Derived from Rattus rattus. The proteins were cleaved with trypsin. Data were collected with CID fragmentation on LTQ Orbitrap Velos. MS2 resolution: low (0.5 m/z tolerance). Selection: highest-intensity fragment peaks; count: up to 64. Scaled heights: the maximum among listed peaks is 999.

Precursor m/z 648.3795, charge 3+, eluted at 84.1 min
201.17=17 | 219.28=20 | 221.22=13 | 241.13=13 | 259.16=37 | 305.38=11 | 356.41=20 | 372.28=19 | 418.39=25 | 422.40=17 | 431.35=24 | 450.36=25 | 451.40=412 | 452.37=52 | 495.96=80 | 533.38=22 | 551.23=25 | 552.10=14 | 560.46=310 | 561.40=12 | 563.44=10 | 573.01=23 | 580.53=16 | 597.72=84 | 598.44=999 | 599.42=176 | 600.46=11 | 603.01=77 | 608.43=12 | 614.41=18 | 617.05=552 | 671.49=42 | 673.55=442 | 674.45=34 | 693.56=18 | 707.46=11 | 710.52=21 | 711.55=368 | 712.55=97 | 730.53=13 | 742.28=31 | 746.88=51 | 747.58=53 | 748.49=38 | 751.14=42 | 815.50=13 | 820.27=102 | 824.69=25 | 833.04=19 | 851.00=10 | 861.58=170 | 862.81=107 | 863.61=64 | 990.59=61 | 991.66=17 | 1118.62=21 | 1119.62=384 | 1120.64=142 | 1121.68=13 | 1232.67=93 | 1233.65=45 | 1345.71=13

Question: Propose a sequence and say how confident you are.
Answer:
1. [iTRAQ8plex]-LDNTLEEIIFK[iTRAQ8plex] [very high, 99%]

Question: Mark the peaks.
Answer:
b1: 418.39
b5++: 431.35
y1: 451.40
y1 isotope: 452.37
b6++: 495.96
b2: 533.38
b7++: 560.46
y2: 598.44
y2 isotope: 599.42
b8++: 617.05
b9++: 673.55
y3: 711.55
y3 isotope: 712.55
b10++: 746.88
b4: 748.49
y4: 824.69
b5: 861.58
b6: 990.59
b6 isotope: 991.66
b7: 1119.62
b7 isotope: 1120.64
b8: 1232.67
b8 isotope: 1233.65

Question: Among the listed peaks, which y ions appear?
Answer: y1, y2, y3 and y4.

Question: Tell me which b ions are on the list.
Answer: b1, b2, b4, b5, b6, b7, b8, b9 and b10.